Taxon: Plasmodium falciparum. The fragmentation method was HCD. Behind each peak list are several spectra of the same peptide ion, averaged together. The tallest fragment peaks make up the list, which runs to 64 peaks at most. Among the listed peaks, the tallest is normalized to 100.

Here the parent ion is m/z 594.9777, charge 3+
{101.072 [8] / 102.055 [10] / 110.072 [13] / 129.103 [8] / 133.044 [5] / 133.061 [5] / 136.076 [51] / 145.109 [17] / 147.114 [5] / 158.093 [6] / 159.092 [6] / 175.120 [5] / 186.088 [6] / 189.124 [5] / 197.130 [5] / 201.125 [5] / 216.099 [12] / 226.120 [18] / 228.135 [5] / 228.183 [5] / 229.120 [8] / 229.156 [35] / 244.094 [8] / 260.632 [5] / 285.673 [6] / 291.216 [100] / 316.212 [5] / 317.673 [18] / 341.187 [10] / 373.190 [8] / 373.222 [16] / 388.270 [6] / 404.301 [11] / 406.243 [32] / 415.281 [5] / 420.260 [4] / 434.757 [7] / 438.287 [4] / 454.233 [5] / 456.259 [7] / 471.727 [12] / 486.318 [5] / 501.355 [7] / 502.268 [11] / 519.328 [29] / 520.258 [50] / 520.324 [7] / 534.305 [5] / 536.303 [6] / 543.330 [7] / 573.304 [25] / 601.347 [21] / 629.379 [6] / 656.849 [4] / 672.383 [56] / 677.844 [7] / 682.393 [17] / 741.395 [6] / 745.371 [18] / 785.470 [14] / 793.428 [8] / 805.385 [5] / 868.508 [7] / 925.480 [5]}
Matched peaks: y1 +K[+144.1021] at 291.22 | y2 +D at 406.24 | y3 +L at 519.33 | y4 +Y at 682.39 | y6 +DQ at 925.48 | b2 +[+144.1021]-VE at 373.22 | b3 +M[+15.9949] at 520.26 | b5 +PQ at 745.37 | y5-17 at 793.43 | y6-18^2 at 454.23 | b3-64 at 456.26 | Q immonium at 101.07 | E immonium at 102.06 | Y immonium at 136.08 | intact tag at 145.11 | y3 13C at 520.32
ID: [+144.1021]-VEM[+15.9949]PQLDQYLDK[+144.1021]
Match probability: 0.99
PTMs: an iTRAQ 4-plex tag on the N-terminus, oxidation on M3 and an iTRAQ 4-plex tag on K12 | Monoisotopic mass: 1781.9113 Da | Bond coverage: 8 of 11 | Order taken from the database: V1-E2, P4-Q5, D7-Q8